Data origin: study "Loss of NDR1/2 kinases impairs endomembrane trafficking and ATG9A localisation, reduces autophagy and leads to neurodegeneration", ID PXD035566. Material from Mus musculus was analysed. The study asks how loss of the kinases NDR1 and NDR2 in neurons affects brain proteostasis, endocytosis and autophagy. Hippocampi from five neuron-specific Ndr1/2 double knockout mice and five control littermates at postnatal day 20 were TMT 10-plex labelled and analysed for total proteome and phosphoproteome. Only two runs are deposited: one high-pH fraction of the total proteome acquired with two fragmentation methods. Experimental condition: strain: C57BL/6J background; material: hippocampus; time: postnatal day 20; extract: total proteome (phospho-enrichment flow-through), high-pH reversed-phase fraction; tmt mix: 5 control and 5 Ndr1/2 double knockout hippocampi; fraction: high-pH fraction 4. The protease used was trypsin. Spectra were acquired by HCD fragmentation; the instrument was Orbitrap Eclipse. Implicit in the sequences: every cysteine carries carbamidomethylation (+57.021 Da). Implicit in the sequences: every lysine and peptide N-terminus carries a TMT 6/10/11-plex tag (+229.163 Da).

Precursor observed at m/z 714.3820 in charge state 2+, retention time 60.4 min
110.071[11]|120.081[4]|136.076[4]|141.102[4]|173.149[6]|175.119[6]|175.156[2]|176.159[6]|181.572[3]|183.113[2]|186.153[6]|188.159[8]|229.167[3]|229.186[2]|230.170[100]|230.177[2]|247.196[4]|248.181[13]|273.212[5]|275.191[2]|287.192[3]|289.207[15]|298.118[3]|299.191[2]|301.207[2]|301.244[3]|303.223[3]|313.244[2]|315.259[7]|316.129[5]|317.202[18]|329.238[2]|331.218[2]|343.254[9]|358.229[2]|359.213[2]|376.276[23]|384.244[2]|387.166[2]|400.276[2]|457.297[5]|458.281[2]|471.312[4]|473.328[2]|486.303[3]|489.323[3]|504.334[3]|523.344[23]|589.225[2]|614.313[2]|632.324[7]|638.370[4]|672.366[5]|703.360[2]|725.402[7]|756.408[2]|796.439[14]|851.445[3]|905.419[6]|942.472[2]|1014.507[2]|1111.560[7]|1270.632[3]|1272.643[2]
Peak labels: 376.276 (y1 +K) | 523.344 (y2 +F) | 638.370 (y3 +D) | 725.402 (y4 +S) | 796.439 (y5 +A) | 1014.507 (y6 +W(diox)) | 1111.560 (y7 +P) | 317.202 (b1 +S) | 632.324 (b3 +PW(diox)) | 703.360 (b4 +A) | 905.419 (b6 +SD) | 614.313 (b3-H2O) | 289.207 (a1) | 387.166 (int. PW(diox)A) | 589.225 (int. PW(diox)ASD) | 120.081 (F immonium) | 230.170 (cleaved tag)
Plausible peptides: {"SPW(diox)ASDFK": "fairly high, 90%"}
Mods: dioxidation on W3
Elemental formula: C60[13C]8H100N12[15N]2O19
Calculated monoisotopic mass: 1426.7498 Da
Intensity explained: 57%
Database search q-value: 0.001
Protein match: Microtubule-associated protein 1A (Map1a, Q9QYR6)
Precursor neutral mass: 1426.749 Da
Order not shown by the fragments: none